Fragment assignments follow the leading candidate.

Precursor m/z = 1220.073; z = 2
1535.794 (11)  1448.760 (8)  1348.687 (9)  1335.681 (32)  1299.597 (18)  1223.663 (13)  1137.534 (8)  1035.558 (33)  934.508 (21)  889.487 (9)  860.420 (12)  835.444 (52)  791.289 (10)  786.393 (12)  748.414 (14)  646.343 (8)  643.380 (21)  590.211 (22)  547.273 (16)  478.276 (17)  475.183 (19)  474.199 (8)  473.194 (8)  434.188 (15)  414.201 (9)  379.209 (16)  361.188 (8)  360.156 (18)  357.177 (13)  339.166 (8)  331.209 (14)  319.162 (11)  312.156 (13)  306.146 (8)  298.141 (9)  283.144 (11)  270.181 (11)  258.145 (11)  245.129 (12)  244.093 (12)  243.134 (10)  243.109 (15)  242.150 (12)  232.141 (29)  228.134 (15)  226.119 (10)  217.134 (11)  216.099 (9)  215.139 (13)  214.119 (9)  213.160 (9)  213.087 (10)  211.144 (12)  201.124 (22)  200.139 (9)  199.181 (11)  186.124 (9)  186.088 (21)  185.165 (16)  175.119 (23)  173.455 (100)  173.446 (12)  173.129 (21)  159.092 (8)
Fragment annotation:
175.119: y1
232.141: y2
331.209: y3
478.276: y4
748.414: y7
835.444: y8
934.508: y9
1035.558: y10
1335.681: y12
1448.760: y13
1535.794: y14
201.124: b2
173.129: a2
270.181: a3
360.156: int(PFD)
361.188: int(NVF)
475.183: int(PFDD)
590.211: int(PFDDD)
159.092: Imm-W
Proposed peptide: SIPFDDDNSLNWTVSGNVFVGR (prob. 90%)
Modified residues: none | Monoisotopic mass: 2438.1503 Da | Intensity explained: 39% | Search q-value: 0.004 | Organism: Fusobacterium nucleatum

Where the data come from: Sample source (organism): Fusobacterium nucleatum subsp. nucleatum ATCC 23726. Conditions of this sample: strain: ATCC 23726; material: cells; genome: NZ_CP028109.1. Protease for the digest: trypsin. Fragmentation by HCD; spectra measured on Orbitrap Fusion.